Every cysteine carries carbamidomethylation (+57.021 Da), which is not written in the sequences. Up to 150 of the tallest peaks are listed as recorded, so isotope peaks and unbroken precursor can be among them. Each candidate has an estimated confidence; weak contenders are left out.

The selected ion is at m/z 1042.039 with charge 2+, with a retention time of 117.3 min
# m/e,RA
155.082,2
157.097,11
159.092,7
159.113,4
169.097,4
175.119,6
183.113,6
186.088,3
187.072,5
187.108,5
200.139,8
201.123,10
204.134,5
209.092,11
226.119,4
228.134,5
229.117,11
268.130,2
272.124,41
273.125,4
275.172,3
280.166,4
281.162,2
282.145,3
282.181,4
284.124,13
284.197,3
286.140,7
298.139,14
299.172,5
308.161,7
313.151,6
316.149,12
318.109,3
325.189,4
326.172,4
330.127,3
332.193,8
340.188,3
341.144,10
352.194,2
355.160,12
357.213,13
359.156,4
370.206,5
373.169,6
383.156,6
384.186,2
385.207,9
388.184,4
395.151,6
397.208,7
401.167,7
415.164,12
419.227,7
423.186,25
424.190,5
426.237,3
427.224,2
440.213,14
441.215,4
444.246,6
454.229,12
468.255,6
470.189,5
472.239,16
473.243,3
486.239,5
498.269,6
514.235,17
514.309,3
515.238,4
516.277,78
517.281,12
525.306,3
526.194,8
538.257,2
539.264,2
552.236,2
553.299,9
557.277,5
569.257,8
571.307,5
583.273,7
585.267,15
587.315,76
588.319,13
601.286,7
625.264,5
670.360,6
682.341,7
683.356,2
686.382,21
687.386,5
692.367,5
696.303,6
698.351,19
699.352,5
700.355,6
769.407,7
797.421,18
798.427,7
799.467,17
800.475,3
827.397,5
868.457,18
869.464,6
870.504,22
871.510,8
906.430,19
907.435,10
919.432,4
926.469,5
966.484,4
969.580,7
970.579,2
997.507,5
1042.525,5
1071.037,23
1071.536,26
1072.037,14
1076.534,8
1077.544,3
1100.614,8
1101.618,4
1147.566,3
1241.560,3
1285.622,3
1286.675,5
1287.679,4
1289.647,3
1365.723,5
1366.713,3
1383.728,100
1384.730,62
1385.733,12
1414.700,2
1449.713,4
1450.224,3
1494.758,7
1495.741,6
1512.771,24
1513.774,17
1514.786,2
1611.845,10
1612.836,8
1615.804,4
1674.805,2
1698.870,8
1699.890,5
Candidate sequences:
* GVDLSVEPGEMVALVAPSGAGK - 99%
Formula: C90H151N23O31S; Theoretical neutral mass: 2082.0667 Da; Bond coverage: 18 of 21; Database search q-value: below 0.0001; Source protein: Lipoprotein-releasing system ATP-binding protein LolD (lolD, Q5LUD0); Residues: 28-49; Taxon: Ruegeria pomeroyi; Precursor neutral mass: 2082.063 Da
Fragment matches: 204.134 -> y_2; 275.172 -> y_3; 332.193 -> y_4; 419.227 -> y_5; 516.277 -> y_6; 587.315 -> y_7; 686.382 -> y_8; 799.467 -> y_9; 870.504 -> y_10; 969.580 -> y_11; 1100.614 -> y_12; 1286.675 -> y_14; 1383.728 -> y_15; 692.367 -> y_15²⁺; 1512.771 -> y_16; 1611.845 -> y_17; 1698.870 -> y_18; 157.097 -> b_2; 272.124 -> b_3; 385.207 -> b_4; 472.239 -> b_5; 571.307 -> b_6; 700.355 -> b_7; 187.108 -> y_2-NH3; 498.269 -> y_6-H2O; 1365.723 -> y_15-H2O; 683.356 -> y_15-H2O²⁺; 1494.758 -> y_16-H2O; 1495.741 -> y_16-NH3; 797.421 -> y_17-H2O²⁺; 454.229 -> b_5-H2O; 553.299 -> b_6-H2O; 682.341 -> b_7-H2O; 357.213 -> a_4; 444.246 -> a_5; 155.082 -> internal PG; 169.097 -> internal AP; 183.113 -> internal LS-H2O; 186.088 -> internal GAG; 187.072 -> internal GE; 201.123 -> internal LS; 229.117 -> internal DL; 284.124 -> internal EPG; 284.197 -> internal VAL; 298.139 -> internal DLS-H2O; 308.161 -> internal VEP-H2O; 313.151 -> internal APSG; 316.149 -> internal DLS; 318.109 -> internal GEM; 326.172 -> internal VEP; 415.164 -> internal PGEM; 514.235 -> internal PGEMV; 585.267 -> internal PGEMVA; 273.125 -> b_3 iso1; 473.243 -> b_5 iso1; 515.238 -> internal PGEMV iso1; 517.281 -> y_6 iso1; 588.319 -> y_7 iso1; 687.386 -> y_8 iso1; 800.475 -> y_9 iso1; 871.510 -> y_10 iso1; 970.579 -> y_11 iso1; 1101.618 -> y_12 iso1; 1287.679 -> y_14 iso1; 1384.730 -> y_15 iso1; 1385.733 -> y_15 iso2; 1513.774 -> y_16 iso1; 1514.786 -> y_16 iso2; 1612.836 -> y_17 iso1

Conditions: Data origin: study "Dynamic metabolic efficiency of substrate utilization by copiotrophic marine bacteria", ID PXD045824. Species in the dataset: Alteromonas macleodii and Ruegeria pomeroyi DSS-3. Recorded for this sample: strain: DSS-3; material: cells; medium: acetate. Proteins were digested with trypsin. Run on Orbitrap Fusion.